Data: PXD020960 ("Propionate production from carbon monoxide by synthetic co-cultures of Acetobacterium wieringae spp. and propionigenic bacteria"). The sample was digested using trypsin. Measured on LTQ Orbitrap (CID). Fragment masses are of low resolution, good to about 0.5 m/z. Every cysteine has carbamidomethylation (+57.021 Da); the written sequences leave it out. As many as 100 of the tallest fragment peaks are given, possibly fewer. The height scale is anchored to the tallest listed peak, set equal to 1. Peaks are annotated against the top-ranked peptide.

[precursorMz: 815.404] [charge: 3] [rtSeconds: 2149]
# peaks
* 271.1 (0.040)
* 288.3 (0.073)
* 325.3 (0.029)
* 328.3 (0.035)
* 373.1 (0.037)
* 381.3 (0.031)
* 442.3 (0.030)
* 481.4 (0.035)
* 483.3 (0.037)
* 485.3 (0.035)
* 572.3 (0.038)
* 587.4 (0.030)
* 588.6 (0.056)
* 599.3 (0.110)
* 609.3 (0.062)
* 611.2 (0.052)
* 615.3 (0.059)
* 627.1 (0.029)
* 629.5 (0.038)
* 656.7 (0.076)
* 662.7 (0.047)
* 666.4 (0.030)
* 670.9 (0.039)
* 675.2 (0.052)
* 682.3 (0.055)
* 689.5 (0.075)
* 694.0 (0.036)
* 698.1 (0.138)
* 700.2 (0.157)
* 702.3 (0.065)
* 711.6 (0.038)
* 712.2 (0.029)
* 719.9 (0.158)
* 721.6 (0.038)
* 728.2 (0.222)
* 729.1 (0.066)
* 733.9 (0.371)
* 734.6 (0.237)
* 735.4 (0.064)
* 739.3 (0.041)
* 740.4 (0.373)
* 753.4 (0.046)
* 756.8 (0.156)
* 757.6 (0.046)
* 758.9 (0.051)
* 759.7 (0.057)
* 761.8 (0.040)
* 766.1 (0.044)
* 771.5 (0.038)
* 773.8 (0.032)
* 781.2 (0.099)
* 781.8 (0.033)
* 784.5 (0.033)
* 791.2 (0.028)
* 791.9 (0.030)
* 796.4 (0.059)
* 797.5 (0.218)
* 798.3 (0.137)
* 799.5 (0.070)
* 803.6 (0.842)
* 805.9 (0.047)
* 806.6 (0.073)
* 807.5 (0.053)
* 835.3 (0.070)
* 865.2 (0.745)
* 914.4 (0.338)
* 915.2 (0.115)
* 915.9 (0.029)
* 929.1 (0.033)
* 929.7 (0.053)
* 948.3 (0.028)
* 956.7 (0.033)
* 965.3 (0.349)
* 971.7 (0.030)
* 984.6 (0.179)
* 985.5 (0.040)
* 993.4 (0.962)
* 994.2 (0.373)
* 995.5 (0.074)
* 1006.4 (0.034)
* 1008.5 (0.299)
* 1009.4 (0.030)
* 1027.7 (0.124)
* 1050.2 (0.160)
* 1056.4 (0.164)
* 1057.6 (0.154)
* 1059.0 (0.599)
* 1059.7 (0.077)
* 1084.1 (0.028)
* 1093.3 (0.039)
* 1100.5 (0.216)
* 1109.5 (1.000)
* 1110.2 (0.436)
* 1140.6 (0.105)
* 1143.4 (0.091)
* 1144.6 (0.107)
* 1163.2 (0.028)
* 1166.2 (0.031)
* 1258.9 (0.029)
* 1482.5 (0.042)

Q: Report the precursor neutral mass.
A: First m/z − 1.00728, then × 3: 2443.190 Da.

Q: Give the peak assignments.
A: 328.3 b3; 599.3 b6-H2O; 609.3 y5; 700.2 y12²⁺; 728.2 y13²⁺; 740.4 y21³⁺; 756.8 y14²⁺; 865.2 y16²⁺; 914.4 y17²⁺; 965.3 y18²⁺; 984.6 y19-H2O²⁺; 993.4 y19²⁺; 995.5 y8; 1027.7 b20-H2O²⁺; 1050.2 y20-H2O²⁺; 1059.0 y20²⁺; 1093.3 b21²⁺; 1100.5 y21-H2O²⁺; 1109.5 y21²⁺; 1140.6 b22-H2O²⁺; 1166.2 y22²⁺

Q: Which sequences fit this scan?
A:
#1 LLTMGTVDTGGSGCVCPEHVLLK, probability 99%

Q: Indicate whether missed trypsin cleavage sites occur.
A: No.